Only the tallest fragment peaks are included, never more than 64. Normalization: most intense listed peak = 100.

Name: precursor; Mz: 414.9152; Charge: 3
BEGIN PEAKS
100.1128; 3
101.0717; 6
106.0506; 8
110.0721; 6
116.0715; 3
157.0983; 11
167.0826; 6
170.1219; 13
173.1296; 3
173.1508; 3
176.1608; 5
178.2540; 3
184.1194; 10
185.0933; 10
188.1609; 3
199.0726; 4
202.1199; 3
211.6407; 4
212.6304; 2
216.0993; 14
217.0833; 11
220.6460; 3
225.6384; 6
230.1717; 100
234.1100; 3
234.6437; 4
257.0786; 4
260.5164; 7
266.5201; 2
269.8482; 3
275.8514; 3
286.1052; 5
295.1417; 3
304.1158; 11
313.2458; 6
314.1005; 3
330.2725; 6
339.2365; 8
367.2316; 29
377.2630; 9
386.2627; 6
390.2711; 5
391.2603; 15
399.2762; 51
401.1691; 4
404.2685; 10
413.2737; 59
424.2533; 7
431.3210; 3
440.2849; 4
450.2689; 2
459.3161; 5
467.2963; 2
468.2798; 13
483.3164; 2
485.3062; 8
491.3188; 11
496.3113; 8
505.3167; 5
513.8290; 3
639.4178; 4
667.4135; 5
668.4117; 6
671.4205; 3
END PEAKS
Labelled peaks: {"106.0506": "y1", "234.1100": "y2", "367.2316": "b1", "184.1194": "b1 2+", "468.2798": "b2", "234.6437": "b2 2+", "413.2737": "b3 2+", "505.3167": "b5 2+", "216.0993": "y2-H2O", "217.0833": "y2-NH3", "304.1158": "y3-NH3", "401.1691": "y4-NH3", "450.2689": "b2-H2O", "225.6384": "b2-H2O 2+", "404.2685": "b3-H2O 2+", "496.3113": "b5-H2O 2+", "339.2365": "a1", "440.2849": "a2", "101.0717": "imm(Q)", "110.0721": "imm(H)", "230.1717": "cleaved tag"}
Possible peptides:
* [TMT6plex]-HTK[TMT6plex]PSQS: probable, 90%
Modifications: a TMT 6/10/11-plex tag on the N-terminus and a TMT 6/10/11-plex tag on K3 | Calculated mass: 1241.7134 Da | Mass error: +8.3 ppm | Taxon: Desulfitobacterium hafniense | Cleavage: one end was not made by the enzyme | Order not fixed by the main ion series: P4-S5

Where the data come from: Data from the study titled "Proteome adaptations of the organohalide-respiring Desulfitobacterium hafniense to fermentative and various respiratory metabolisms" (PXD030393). The sample was obtained from Desulfitobacterium hafniense DCB-2. Recorded for this sample: strain: DCB-2; material: cells; extract: OFF-Gel peptide fraction; fraction: 12. Cleavage enzyme: trypsin. Run on Orbitrap Fusion Lumos, fragmented with HCD.